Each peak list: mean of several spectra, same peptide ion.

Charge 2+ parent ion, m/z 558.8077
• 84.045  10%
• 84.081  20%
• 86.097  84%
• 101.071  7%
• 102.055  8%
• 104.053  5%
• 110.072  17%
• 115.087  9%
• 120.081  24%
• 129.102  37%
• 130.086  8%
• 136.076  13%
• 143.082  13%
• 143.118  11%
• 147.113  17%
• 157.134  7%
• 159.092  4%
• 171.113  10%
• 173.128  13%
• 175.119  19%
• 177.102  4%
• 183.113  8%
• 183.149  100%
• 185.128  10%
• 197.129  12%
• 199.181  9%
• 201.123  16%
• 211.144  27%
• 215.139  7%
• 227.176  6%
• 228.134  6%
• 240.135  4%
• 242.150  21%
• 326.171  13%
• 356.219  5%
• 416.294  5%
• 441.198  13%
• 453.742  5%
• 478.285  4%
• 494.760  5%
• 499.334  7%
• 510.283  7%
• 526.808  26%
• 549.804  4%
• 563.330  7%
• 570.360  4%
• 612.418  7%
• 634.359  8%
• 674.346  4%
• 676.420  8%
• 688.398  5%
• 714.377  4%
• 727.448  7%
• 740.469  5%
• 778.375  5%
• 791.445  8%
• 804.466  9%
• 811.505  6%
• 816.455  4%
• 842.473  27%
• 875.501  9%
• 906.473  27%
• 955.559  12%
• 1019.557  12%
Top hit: PLDDIM[+15.9949]LRK, 99%
PTMs: oxidation on M6; Elemental formula: C48H85N13O15S; Bond coverage: 7 of 8; From protein: Magnesium-transporting ATPase, P-type 1 (mgtA, P0ABB8); Location: 489-497
Fragment annotation:
• 84.045  10% (unassigned)
• 84.081  20% (imm K-NH3)
• 86.097  84% (imm L/I)
• 101.071  7% (unassigned)
• 102.055  8% (unassigned)
• 104.053  5% (imm M)
• 110.072  17% (unassigned)
• 115.087  9% (unassigned)
• 120.081  24% (unassigned)
• 129.102  37% (y1-H2O)
• 130.086  8% (y1-NH3)
• 136.076  13% (unassigned)
• 143.082  13% (unassigned)
• 143.118  11% (unassigned)
• 147.113  17% (y1)
• 157.134  7% (unassigned)
• 159.092  4% (unassigned)
• 171.113  10% (unassigned)
• 173.128  13% (unassigned)
• 175.119  19% (unassigned)
• 177.102  4% (unassigned)
• 183.113  8% (unassigned)
• 183.149  100% (a2)
• 185.128  10% (unassigned)
• 197.129  12% (unassigned)
• 199.181  9% (unassigned)
• 201.123  16% (unassigned)
• 211.144  27% (b2)
• 215.139  7% (unassigned)
• 227.176  6% (unassigned)
• 228.134  6% (unassigned)
• 240.135  4% (unassigned)
• 242.150  21% (unassigned)
• 326.171  13% (b3)
• 356.219  5% (unassigned)
• 416.294  5% (y3)
• 441.198  13% (b4)
• 453.742  5% (y7++)
• 478.285  4% (y8-CH4SO++)
• 494.760  5% (unassigned)
• 499.334  7% (y4-CH4SO)
• 510.283  7% (y8++)
• 526.808  26% (precursor-CH4SO++)
• 549.804  4% (precursor-H2O++)
• 563.330  7% (y4)
• 570.360  4% (unassigned)
• 612.418  7% (y5-CH4SO)
• 634.359  8% (unassigned)
• 674.346  4% (unassigned)
• 676.420  8% (y5)
• 688.398  5% (unassigned)
• 714.377  4% (unassigned)
• 727.448  7% (y6-CH4SO)
• 740.469  5% (unassigned)
• 778.375  5% (unassigned)
• 791.445  8% (y6)
• 804.466  9% (unassigned)
• 811.505  6% (unassigned)
• 816.455  4% (unassigned)
• 842.473  27% (y7-CH4SO)
• 875.501  9% (unassigned)
• 906.473  27% (y7)
• 955.559  12% (y8-CH4SO)
• 1019.557  12% (y8)

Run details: The sample analysed here came from Escherichia coli. The fragmentation method was HCD.